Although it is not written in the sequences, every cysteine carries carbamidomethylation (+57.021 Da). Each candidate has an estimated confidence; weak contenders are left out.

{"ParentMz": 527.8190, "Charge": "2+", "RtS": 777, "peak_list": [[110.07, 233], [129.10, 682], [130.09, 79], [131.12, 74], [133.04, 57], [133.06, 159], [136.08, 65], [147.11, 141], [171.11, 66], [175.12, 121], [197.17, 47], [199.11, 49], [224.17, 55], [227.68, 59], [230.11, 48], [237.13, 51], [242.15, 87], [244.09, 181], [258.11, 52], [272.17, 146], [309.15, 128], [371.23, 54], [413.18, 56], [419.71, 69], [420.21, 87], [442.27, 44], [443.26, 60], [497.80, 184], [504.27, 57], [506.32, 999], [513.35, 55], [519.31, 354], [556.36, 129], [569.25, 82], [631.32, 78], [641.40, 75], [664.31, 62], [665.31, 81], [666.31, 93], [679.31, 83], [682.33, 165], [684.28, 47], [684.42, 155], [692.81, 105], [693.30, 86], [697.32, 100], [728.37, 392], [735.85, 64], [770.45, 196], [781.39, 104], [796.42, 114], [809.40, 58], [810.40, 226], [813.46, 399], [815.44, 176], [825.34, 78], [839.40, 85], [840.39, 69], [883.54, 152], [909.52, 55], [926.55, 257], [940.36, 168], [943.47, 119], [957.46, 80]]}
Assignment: KLEQLK[+43.0058]PR
Confidence in the match: fairly confident
Alternative assignments: nothing close
Monoisotopic mass: 1053.6295 Da; Bonds covered: 6 of 7; Precursor neutral mass: 1053.623 Da
Annotation: y1 +R (175.12) | y2 +P (272.17) | y4 +LK[+43.0058] (556.36) | y5 +Q (684.42) | y6 +E (813.46) | y7 +L (926.55) | b3 +KLE (371.23) | y6-NH3 (796.42) | y7-NH3 (909.52) | b2-H2O (224.17) | parent-NH3++ (519.31)

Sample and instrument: Origin (species): Homo sapiens. Sample details: material: colon biopsy tissue; clinical group: severe ulcerative colitis; treatment: none (no infliximab history). Digestion of the proteins employed trypsin. Tandem mass spectra were obtained on Orbitrap Exploris 480 by means of HCD fragmentation.